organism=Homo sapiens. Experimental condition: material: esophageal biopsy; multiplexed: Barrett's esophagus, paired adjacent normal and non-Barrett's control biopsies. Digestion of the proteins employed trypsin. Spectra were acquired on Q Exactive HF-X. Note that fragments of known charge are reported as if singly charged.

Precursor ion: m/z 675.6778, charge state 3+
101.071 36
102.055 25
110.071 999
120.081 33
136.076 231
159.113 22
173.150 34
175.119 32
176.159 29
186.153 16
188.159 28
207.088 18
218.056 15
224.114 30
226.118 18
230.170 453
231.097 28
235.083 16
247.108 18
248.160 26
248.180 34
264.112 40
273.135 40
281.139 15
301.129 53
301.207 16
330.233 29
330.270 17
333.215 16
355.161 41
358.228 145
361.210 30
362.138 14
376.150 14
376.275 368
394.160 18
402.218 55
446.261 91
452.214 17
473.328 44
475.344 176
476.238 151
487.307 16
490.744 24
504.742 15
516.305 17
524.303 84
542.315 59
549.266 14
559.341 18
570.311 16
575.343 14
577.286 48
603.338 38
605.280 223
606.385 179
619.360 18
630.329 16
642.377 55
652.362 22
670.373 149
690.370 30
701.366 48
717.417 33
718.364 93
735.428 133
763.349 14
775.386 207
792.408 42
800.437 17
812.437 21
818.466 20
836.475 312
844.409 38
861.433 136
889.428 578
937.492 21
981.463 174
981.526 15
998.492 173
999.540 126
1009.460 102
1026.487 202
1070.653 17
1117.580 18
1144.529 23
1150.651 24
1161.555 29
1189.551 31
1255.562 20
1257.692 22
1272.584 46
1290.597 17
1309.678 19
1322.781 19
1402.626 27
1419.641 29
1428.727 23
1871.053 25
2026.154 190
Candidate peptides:
* [TMT6plex]-MDEIGNHYTEMVK[TMT6plex] [confident, 99%]
Mods: a TMT 6/10/11-plex tag on the N-terminus and a TMT 6/10/11-plex tag on K13 | Monoisotopic mass: 2024.0113 Da | Precursor error: +0.1 ppm | Cleavages seen: 12 of 12 | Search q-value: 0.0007 | Protein's organism: Homo sapiens | Stretches of unproven order: none
What each peak is: 376.275 y1+ +K[TMT6plex], 475.344 y2+ +V, 606.385 y3+ +M, 735.428 y4+ +E, 836.475 y5+ +T, 999.540 y6+ +Y, 361.210 b1+ +[TMT6plex]-M, 476.238 b2+ +D, 605.280 b3+ +E, 718.364 b4+ +I, 775.386 b5+ +G, 889.428 b6+ +N, 1026.487 b7+ +H, 1189.551 b8+ +Y, 1290.597 b9+ +T, 1419.641 b10+ +E, 717.417 y4-H2O+, 818.466 y5-H2O+, 981.526 y6-H2O+, 1009.460 b7-NH3+, 504.742 b7-H2O++, 1272.584 b9-H2O+, 1402.626 b10-NH3+, 333.215 a1+, 577.286 a3+, 690.370 a4+, 861.433 a6+, 998.492 a7+, 1161.555 a8+, 231.097 int TE, 273.135 int HY-CO, 301.129 int HY, 362.138 int TEM, 376.150 int YTE-H2O, 394.160 int YTE, 102.055 E immonium, 110.071 H immonium, 136.076 Y immonium, 230.170 intact tag